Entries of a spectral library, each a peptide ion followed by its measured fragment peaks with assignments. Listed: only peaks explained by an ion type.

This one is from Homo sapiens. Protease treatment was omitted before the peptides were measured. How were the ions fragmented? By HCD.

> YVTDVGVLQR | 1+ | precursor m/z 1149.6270
<peaks>
mz=112.087 | height=1 | annotation=immonium R-NH3
mz=136.076 | height=2 | annotation=immonium Y
mz=175.119 | height=20 | annotation=y1
mz=235.144 | height=5 | annotation=a2
mz=242.150 | height=4 | annotation=internal LQ
mz=256.166 | height=2 | annotation=internal VGV
mz=263.139 | height=6 | annotation=b2
mz=270.181 | height=2 | annotation=internal GVL
mz=272.124 | height=1 | annotation=internal DVG
mz=303.177 | height=4 | annotation=y2
mz=316.151 | height=3 | annotation=internal VTD
mz=364.188 | height=2 | annotation=b3
mz=369.250 | height=1 | annotation=internal VGVL
mz=371.193 | height=2 | annotation=internal DVGV
mz=373.172 | height=3 | annotation=internal TDVG
mz=398.240 | height=1 | annotation=internal GVLQ
mz=415.219 | height=1 | annotation=internal VTDV
mz=416.262 | height=5 | annotation=y3
mz=479.214 | height=9 | annotation=b4
mz=515.328 | height=2 | annotation=y4
mz=550.289 | height=3 | annotation=a5
mz=555.329 | height=3 | annotation=y5-NH3
mz=572.352 | height=6 | annotation=y5
mz=578.282 | height=3 | annotation=b5
mz=607.309 | height=2 | annotation=a6
mz=617.294 | height=3 | annotation=b6-H2O
mz=635.304 | height=11 | annotation=b6
mz=654.395 | height=4 | annotation=y6-NH3
mz=671.420 | height=100 | annotation=y6
mz=706.375 | height=3 | annotation=a7
mz=716.365 | height=3 | annotation=b7-H2O
mz=734.372 | height=6 | annotation=b7
mz=769.422 | height=3 | annotation=y7-NH3
mz=786.447 | height=6 | annotation=y7
mz=847.458 | height=3 | annotation=b8
mz=870.475 | height=1 | annotation=y8-NH3
mz=887.493 | height=2 | annotation=y8
mz=975.520 | height=1 | annotation=b9
mz=986.565 | height=1 | annotation=y9
mz=1131.613 | height=9 | annotation=precursor-H2O
mz=1132.600 | height=7 | annotation=precursor-NH3
</peaks>
Posterior probability: 0.99

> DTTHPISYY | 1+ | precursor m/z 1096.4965
<peaks>
mz=110.071 | height=100 | annotation=immonium H
mz=136.075 | height=20 | annotation=immonium Y
mz=182.081 | height=9 | annotation=y1
mz=280.165 | height=8 | annotation=internal PIS-H2O
mz=298.176 | height=33 | annotation=internal PIS
mz=345.147 | height=10 | annotation=y2
mz=427.195 | height=60 | annotation=a4
mz=432.182 | height=24 | annotation=y3
mz=437.179 | height=43 | annotation=b4-H2O
mz=455.188 | height=90 | annotation=b4
mz=461.240 | height=16 | annotation=internal PISY
mz=552.242 | height=20 | annotation=b5
mz=637.333 | height=27 | annotation=a6
mz=642.312 | height=47 | annotation=y5
mz=665.323 | height=25 | annotation=b6
mz=734.348 | height=28 | annotation=b7-H2O
mz=752.362 | height=13 | annotation=b7
mz=761.365 | height=27 | annotation=y6-H2O
mz=897.404 | height=19 | annotation=b8-H2O
</peaks>
Posterior probability: 0.99

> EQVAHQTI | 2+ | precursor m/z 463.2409
<peaks>
mz=110.072 | height=29 | annotation=immonium H
mz=132.102 | height=29 | annotation=y1
mz=209.103 | height=42 | annotation=internal AH
mz=215.141 | height=6 | annotation=y2-H2O
mz=233.149 | height=13 | annotation=y2
mz=240.098 | height=100 | annotation=b2-H2O
mz=241.080 | height=10 | annotation=b2-NH3
mz=258.109 | height=21 | annotation=b2
mz=266.125 | height=29 | annotation=internal HQ
mz=308.172 | height=30 | annotation=internal VAH
mz=326.174 | height=7 | annotation=y6-NH3++
mz=337.162 | height=24 | annotation=internal AHQ
mz=339.170 | height=19 | annotation=b3-H2O
mz=343.200 | height=17 | annotation=y3-H2O
mz=361.208 | height=10 | annotation=y3
mz=367.171 | height=6 | annotation=internal HQT
mz=436.231 | height=36 | annotation=internal QVAH
mz=438.213 | height=13 | annotation=internal AHQT
mz=480.260 | height=9 | annotation=y4-H2O
mz=481.244 | height=6 | annotation=y4-NH3
mz=498.267 | height=22 | annotation=y4
mz=537.281 | height=18 | annotation=a5
mz=547.262 | height=24 | annotation=b5-H2O
mz=551.295 | height=12 | annotation=y5-H2O
mz=552.280 | height=14 | annotation=y5-NH3
mz=565.271 | height=8 | annotation=b5
mz=569.299 | height=30 | annotation=y5
mz=650.365 | height=11 | annotation=y6-H2O
mz=651.347 | height=8 | annotation=y6-NH3
mz=668.373 | height=35 | annotation=y6
mz=675.327 | height=19 | annotation=b6-H2O
mz=776.366 | height=12 | annotation=b7-H2O
mz=777.368 | height=12 | annotation=b7-H2O 13C
</peaks>
Posterior probability: 0.99